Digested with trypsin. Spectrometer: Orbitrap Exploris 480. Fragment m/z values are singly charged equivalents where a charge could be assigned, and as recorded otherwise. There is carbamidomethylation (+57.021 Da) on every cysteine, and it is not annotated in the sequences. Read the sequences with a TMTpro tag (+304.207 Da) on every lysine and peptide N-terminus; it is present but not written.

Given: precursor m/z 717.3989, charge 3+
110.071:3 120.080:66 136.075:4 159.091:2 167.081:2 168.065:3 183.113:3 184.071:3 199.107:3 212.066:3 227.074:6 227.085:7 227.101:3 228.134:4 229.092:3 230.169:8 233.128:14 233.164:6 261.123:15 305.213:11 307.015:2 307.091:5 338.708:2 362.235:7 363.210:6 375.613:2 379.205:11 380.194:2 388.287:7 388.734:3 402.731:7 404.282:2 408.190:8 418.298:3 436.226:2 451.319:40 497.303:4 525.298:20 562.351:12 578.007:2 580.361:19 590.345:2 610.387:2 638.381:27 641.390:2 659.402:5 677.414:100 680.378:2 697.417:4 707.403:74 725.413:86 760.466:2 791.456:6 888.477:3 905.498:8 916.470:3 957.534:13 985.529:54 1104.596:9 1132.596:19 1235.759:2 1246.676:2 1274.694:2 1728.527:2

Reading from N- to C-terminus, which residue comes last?
K, that is, lysine.

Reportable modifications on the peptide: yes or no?
No, nothing to report.

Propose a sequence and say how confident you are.
GYLSPYFINNPEK
Chance of being right: 0.99

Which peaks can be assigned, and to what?
677.414 y3 | 725.413 b4 | 707.403 b4-H2O | 120.080 immonium F | 985.529 b6 | 451.319 y1 | 638.381 b3 | 525.298 b2 | 1132.596 b7 | 580.361 y2 | 261.123 internal PY | 233.128 internal PY-CO | 957.534 a6 | 562.351 y2-H2O | 305.213 whole tag | 1104.596 a7 | 408.190 internal PYF | 905.498 y5 | 362.235 b1 | 791.456 y4 | 659.402 y3-H2O | 136.075 immonium Y | 228.134 internal IN | 497.303 a2 | 697.417 a4 | 888.477 y5-NH3 | 199.107 internal PE-CO | 229.092 internal NN | 227.101 internal PE | 610.387 a3